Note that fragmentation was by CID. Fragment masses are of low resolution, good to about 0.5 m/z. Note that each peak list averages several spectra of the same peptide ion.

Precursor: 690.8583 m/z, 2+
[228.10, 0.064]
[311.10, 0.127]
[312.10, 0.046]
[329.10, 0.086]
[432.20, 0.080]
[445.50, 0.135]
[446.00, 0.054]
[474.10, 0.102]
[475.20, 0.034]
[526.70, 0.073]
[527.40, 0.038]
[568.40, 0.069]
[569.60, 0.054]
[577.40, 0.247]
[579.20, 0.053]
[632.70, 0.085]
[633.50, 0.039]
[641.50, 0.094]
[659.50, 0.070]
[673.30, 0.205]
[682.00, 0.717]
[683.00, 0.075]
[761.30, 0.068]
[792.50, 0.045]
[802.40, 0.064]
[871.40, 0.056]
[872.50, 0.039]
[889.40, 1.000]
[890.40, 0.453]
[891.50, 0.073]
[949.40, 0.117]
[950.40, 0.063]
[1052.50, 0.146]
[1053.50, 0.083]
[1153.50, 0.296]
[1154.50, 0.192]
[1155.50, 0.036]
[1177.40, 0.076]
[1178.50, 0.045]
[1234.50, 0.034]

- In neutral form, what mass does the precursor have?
  The calculation (m/z − 1.00728) × 2 returns 1379.702 Da.

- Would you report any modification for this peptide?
  Nope.

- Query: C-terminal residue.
  K = lysine.

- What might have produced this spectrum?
  * VQTYPGRFPMGK, probability 0.99

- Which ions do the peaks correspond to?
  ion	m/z
b2	228.10
b3-18	311.10
b3	329.10
y4	432.20
y8^2	445.50
b4-18	474.10
y9^2	526.70
y10-18^2	568.40
y10^2	577.40
y5	579.20
y11^2	641.50
parent-18^2	682.00
y7	792.50
b7	802.40
y8-18	871.40
y8-18 iso1	872.50
y8	889.40
y8 iso1	890.40
b8	949.40
b8 iso1	950.40
y9	1052.50
y9 iso1	1053.50
y10	1153.50
y10 iso1	1154.50
b10	1177.40
b10 iso1	1178.50
b11	1234.50

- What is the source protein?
  Glycerophosphodiester phosphodiesterase, periplasmic (glpQ, P09394), residues 129 to 140.

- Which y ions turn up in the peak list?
  y4, y5, y7, y8, y9, y10 and y11.